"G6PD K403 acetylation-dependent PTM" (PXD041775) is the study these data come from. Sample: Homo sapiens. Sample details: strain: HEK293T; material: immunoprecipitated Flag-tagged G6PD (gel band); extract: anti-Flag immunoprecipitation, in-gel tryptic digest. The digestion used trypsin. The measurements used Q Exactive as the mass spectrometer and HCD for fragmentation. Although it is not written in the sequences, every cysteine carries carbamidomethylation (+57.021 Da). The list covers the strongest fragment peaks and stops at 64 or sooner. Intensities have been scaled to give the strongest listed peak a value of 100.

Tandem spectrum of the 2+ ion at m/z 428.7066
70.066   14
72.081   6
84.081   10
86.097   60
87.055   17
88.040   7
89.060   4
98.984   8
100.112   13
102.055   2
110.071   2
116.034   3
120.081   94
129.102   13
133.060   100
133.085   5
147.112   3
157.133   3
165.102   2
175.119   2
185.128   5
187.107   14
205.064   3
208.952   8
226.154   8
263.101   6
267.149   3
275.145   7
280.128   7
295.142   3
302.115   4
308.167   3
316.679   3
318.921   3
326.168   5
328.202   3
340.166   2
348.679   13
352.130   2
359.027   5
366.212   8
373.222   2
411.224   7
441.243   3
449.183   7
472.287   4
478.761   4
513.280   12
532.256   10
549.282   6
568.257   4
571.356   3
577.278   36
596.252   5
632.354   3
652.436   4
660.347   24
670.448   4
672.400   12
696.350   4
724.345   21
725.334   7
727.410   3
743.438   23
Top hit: KPGM(+15.99)FFN
Confidence in the match: 0.65
Next best: KP(+15.99)GMFFN - 0.15
The peaks do not settle the modification site.
Observed mass: 855.399 Da
Annotation, taking the likeliest candidate: 70.07 is P immonium | 84.08 is K-NH3 immonium | 87.06 is N immonium | 116.03 is y1-NH3 | 120.08 is F immonium | 133.06 is y1 | 205.06 is internal GM(+15.99) | 226.15 is b2 | 263.10 is y2-NH3 | 267.15 is internal FF-CO | 280.13 is y2 | 295.14 is internal FF | 302.12 is internal PGM(+15.99) | 352.13 is internal GM(+15.99)F | 366.21 is b4-CH4SO | 449.18 is internal PGM(+15.99)F | 513.28 is b5-CH4SO | 549.28 is a5 | 577.28 is b5 | 596.25 is internal PGM(+15.99)FF | 660.35 is b6-CH4SO | 696.35 is a6 | 724.35 is b6